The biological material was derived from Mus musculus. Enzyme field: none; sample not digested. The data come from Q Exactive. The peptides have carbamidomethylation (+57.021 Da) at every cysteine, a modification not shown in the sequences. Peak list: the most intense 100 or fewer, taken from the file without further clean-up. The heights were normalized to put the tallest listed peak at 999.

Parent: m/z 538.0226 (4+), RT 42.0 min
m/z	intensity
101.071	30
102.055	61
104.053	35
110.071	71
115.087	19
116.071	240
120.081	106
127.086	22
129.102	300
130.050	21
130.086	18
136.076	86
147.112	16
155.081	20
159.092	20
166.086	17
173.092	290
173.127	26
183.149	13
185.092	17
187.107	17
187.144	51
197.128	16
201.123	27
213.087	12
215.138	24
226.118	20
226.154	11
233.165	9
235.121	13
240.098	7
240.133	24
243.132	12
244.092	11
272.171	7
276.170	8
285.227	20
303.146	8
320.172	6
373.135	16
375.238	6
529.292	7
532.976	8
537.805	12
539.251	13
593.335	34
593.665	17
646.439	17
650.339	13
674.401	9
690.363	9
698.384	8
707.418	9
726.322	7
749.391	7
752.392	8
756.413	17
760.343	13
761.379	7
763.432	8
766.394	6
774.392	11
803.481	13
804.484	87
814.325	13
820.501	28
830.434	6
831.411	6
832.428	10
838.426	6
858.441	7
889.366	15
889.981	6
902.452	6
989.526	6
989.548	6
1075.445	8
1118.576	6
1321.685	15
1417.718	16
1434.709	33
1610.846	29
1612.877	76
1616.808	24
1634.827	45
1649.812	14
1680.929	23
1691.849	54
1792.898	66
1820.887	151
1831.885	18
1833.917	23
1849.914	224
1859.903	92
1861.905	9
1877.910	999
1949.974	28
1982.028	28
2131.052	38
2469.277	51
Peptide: YRKLLEGEECRLSGEGVGP (near certain)
Mods: only the fixed ones
Elemental formula: C91H149N27O31S
Calculated mass: 2148.0634 Da
Mass error: -1.0 ppm
Intensity explained: 59%
Bonds covered: 11 of 18
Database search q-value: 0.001
Order not shown by the fragments: Y1-R2, K3-E6, G7-E8, C10-R11, L12-S13
Annotation:
immonium E: 102.055
y1: 116.071
immonium Y: 136.076
y2-H2O: 155.081
y2: 173.092
internal-LS-CO: 173.127
internal-LS: 201.123
internal-LE-CO: 215.138
internal-LE: 243.132
internal-GEG: 244.092
b4-H2O 2+: 272.171
b2-NH3: 303.146
b2: 320.172
b6: 803.481
b8: 989.548
b9: 1118.576
b11: 1434.709
b13-H2O: 1616.808
b13: 1634.827
b14: 1691.849
a15: 1792.898
b15: 1820.887
a16: 1849.914
b16-H2O: 1859.903
b16: 1877.910